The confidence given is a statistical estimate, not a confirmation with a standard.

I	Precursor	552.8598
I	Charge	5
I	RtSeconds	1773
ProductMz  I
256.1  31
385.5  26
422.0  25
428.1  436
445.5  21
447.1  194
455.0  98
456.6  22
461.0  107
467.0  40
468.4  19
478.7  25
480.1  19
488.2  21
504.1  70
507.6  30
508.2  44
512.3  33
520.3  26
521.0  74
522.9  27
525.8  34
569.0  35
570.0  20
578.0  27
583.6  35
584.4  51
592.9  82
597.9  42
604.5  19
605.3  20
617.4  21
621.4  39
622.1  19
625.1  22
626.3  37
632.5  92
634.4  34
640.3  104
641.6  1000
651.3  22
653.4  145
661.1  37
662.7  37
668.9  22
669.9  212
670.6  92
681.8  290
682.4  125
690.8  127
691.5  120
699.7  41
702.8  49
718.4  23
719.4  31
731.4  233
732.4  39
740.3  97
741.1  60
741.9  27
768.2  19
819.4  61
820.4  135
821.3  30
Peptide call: [Carbamidomethyl]-LLHGHM[Oxidation]DEC[Carbamidomethyl]LTVPSGEHGEEQRR (25%) or LLH[Carbamidomethyl]GHM[Oxidation]DEC[Carbamidomethyl]LTVPSGEHGEEQRR (20%) or LLHGH[Carbamidomethyl]M[Oxidation]DEC[Carbamidomethyl]LTVPSGEHGEEQRR (15%)
Localization is not certain.
Peak assignments for the leading candidate:
592.9,y(10)^2+
641.6,y(11)^2+ +P
428.1,y(11)^3+
640.3,b(10)^2+
740.3,b(12)^2+ +TV
632.5,y(11)-H2O^2+
731.4,b(12)-H2O^2+
461.0,b(11)^3+ or y(12)^3+
681.8,b(11)-H2O^2+ or y(12)-H2O^2+
690.8,b(11)^2+ or y(12)^2+

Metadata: Derived from Mus musculus. Ventricular lysates immunoprecipitated (anti-RyR2, IgG or beads only) on Protein G agarose, SDS-PAGE, lanes cut into 10 slices, in-gel digestion; nanoLC-MS/MS on LTQ Orbitrap Discovery; MaxQuant LFQ and Proteome Discoverer PSM counts. Experimental condition: material: heart ventricle lysate. Enzyme: trypsin. Acquisition: CID on LTQ Orbitrap Discovery. Fragments were measured at unit resolution, so match them within 0.5 m/z.